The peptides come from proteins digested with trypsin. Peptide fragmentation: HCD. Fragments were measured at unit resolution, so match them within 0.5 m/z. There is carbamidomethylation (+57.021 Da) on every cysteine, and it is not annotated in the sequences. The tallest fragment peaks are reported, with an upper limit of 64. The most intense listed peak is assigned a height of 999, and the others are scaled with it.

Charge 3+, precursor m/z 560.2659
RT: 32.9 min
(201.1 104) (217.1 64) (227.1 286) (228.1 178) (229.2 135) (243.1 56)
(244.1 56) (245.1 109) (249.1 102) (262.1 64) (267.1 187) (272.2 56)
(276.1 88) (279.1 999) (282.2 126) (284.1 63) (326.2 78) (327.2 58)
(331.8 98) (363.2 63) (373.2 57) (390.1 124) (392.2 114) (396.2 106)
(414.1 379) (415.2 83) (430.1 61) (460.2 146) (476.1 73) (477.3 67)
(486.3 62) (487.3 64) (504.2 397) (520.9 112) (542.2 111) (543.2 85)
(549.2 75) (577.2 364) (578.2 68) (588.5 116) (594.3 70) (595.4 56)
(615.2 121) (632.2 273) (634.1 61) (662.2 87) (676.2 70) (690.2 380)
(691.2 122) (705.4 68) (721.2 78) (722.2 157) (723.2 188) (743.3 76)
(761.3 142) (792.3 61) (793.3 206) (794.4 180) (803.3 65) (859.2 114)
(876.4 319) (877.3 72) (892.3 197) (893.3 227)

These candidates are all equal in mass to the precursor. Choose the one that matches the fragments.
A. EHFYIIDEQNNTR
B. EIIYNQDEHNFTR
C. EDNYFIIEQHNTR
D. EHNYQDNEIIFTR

A; EHFYIIDEQNNTR. Count the b and y ions that match: 13 for A, 7 for B, 4 for C and 6 for D.

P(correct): 0.99
Identified fragments:
249.1 b2-H2O+
267.1 b2+
276.1 y2+
390.1 y3+
414.1 b3+
415.2 b3+ iso1
460.2 b7++
504.2 y4+
549.2 a4+
577.2 b4+
578.2 b4+ iso1
588.5 b9++
615.2 y5-NH3+
632.2 y5+
690.2 b5+
691.2 b5+ iso1
743.3 y6-H2O+
761.3 y6+
803.3 b6+
876.4 y7+
877.3 y7+ iso1